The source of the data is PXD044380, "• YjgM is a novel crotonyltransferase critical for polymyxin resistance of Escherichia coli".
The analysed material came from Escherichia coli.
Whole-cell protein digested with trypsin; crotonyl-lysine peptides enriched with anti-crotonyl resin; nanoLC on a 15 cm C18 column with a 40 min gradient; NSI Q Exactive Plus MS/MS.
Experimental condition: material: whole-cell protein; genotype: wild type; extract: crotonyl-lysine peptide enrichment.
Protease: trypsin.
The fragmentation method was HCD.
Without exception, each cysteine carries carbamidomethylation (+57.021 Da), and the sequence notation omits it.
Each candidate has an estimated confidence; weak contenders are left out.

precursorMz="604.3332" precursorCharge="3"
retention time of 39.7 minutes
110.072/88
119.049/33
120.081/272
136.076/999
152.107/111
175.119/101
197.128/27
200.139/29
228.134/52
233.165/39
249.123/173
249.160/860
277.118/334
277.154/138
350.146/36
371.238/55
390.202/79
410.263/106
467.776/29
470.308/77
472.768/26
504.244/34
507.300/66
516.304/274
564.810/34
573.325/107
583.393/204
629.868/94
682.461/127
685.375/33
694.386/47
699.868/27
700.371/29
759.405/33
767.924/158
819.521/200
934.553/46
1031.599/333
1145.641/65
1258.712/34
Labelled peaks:
175.12 y1 +R
371.24 y2 +K[Crotonyl]
470.31 y3 +V
583.39 y4 +L
682.46 y5 +V
819.52 y6 +H
410.26 y6++
934.55 y7 +D
467.78 y7++
1031.60 y8 +P
516.30 y8++
1145.64 y9 +N
573.33 y9++
1258.71 y10 +L
629.87 y10++
694.39 y11++ +E
767.92 y12++ +F
277.15 b2 +YI
507.30 y8-H2O++
564.81 y9-NH3++
685.38 y11-H2O++
759.41 y12-NH3++
249.16 a2
200.14 internal LN-CO
228.13 internal LN
249.12 internal FE-CO
277.12 internal FE
350.15 internal PDH
390.20 internal IFE
504.24 internal FELN
110.07 imm(H)
120.08 imm(F)
136.08 imm(Y)
Peptide matches:
  YIFELNPDHVLVK[Crotonyl]R (99%)
Modifications: crotonylation on K13
Chemical formula: C86H131N21O22
Theoretical neutral mass: 1809.9778 Da
Precursor mass error: +0.0 ppm
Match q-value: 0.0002
Neutral mass: 1809.978 Da
Order not shown by the fragments: Y1-I2